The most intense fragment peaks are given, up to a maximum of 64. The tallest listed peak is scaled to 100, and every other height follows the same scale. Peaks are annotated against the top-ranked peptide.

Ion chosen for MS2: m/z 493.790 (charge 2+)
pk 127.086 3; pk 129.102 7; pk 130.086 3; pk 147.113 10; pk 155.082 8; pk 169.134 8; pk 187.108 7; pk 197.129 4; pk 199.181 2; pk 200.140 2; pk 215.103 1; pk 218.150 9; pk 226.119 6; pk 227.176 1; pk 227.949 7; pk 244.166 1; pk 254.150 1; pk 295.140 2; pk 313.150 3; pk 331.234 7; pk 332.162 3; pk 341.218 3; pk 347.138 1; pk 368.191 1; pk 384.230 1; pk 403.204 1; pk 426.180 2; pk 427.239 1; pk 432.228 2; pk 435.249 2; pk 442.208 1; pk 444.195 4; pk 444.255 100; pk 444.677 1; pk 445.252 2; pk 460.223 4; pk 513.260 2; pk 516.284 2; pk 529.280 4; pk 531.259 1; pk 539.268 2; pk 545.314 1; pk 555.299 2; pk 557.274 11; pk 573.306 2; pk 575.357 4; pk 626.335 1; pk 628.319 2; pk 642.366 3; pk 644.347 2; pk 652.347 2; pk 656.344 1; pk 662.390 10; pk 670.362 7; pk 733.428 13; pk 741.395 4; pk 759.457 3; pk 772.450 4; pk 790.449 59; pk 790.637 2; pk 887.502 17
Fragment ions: y(1) +K 147.113, y(2) +A 218.150, y(3) +L 331.234, y(5) +ML 575.357, y(6) +S 662.390, y(7) +A 733.428, y(8) +G 790.449, y(9) +P 887.502, y(9)++ 444.255, b(2) +VP 197.129, b(3) +G 254.150, b(7) 656.344, y(1)-H2O 129.102, y(1)-NH3 130.086, y(2)-H2O 200.140, y(9)-H2O++ 435.249, a(2) 169.134, int PG-CO 127.086, int PG 155.082, int LL-CO 199.181, int PGA 226.119, int LL 227.176, int PGAS 313.150, int SML 332.162, int GASM 347.138, int ASML 403.204, int PGASML 557.274
Proposed sequence: VPGASMLLAK, probability 99%
Modified residues: none; Elemental formula: C44H79N11O12S; Bond coverage: 8 of 9; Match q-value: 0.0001; Order taken from the database: M6-L7

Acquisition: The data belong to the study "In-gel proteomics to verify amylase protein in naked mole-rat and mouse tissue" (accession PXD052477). The study's record names Mus musculus and Heterocephalus glaber. Sample details: extract: in-gel tryptic digest. The proteins underwent trypsin digestion. Spectra from Orbitrap Exploris 480, fragmentation method HCD.